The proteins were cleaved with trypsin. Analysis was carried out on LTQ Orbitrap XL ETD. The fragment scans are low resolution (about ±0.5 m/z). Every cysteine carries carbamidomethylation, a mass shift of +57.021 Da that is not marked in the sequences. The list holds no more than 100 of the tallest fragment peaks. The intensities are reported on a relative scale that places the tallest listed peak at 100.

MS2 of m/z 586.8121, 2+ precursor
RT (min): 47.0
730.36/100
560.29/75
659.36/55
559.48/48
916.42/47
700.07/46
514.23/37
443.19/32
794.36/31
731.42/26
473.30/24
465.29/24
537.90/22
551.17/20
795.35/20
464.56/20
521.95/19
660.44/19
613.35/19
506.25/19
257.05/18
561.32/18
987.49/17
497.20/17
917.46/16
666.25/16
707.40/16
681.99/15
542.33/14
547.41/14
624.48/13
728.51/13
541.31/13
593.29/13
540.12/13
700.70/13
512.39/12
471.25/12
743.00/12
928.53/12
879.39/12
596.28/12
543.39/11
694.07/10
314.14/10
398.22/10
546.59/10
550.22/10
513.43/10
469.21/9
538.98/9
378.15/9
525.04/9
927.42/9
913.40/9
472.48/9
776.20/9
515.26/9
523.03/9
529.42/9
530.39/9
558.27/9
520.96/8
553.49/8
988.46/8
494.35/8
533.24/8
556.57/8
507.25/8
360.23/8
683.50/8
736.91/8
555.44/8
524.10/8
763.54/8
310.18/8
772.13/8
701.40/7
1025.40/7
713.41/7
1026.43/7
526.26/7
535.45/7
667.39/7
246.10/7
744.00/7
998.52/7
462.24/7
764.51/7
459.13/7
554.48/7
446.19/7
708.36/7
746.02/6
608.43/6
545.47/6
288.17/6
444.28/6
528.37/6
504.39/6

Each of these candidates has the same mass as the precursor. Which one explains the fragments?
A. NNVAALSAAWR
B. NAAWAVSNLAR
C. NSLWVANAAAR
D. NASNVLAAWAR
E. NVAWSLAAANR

The peptide is NAAWAVSNLAR (B). The b and y ions that match come to 3 for A, 17 for B, 4 for C, 6 for D and 6 for E.

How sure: 99%
Fragment assignments:
ion	m/z
y2	246.10
b3	257.05
b4	443.19
b4 iso1	444.28
y4	473.30
y9++	494.35
b5-NH3	497.20
b5	514.23
b5 iso1	515.26
y5	560.29
y5 iso1	561.32
b6-NH3	596.28
b6	613.35
y6	659.36
y6 iso1	660.44
y7-NH3	713.41
y7	730.36
y7 iso1	731.42
y8	916.42
y8 iso1	917.46
b9	927.42
y9	987.49
y9 iso1	988.46
b10	998.52